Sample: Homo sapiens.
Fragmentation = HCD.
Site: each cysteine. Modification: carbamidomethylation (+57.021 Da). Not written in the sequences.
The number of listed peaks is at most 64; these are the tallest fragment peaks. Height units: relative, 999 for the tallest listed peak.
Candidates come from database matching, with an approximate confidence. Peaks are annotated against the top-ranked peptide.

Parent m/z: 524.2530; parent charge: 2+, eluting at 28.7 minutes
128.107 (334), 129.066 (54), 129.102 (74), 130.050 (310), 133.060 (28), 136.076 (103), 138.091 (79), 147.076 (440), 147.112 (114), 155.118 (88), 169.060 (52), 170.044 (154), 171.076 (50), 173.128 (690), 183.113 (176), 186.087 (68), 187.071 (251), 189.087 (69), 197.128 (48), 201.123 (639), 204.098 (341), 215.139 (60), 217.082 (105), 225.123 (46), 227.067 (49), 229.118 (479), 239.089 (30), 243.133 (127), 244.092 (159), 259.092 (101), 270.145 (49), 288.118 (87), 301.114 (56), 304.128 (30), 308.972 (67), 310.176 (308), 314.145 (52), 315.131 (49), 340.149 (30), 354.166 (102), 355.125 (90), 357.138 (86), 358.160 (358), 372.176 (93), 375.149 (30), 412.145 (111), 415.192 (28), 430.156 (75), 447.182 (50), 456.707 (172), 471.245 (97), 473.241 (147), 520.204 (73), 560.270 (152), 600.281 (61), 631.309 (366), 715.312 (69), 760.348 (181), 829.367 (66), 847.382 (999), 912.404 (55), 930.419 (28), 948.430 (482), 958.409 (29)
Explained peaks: 147.11 y1, 310.18 y2, 473.24 y3, 560.27 y4, 631.31 y5, 760.35 y6, 847.38 y7, 948.43 y8, 201.12 b2, 129.10 y1-H2O, 829.37 y7-H2O, 415.19 y7-H2O^2, 930.42 y8-H2O, 183.11 b2-H2O, 270.15 b3-H2O, 173.13 a2, 171.08 internal TS-H2O, 189.09 internal TS, 217.08 internal SE, 288.12 internal SEA, 375.15 internal SEAS, 136.08 imm. Y
Possible identities: {"VTSEASYYK": "99%"}
Mods: none | Formula: C47H70N10O17 | Precursor mass error: -0.6 ppm | Explained intensity: 49% | Protein match: Ephexin-1 (NGEF, Q8N5V2) | Location: 282-290 | Residues whose order the peaks leave open: none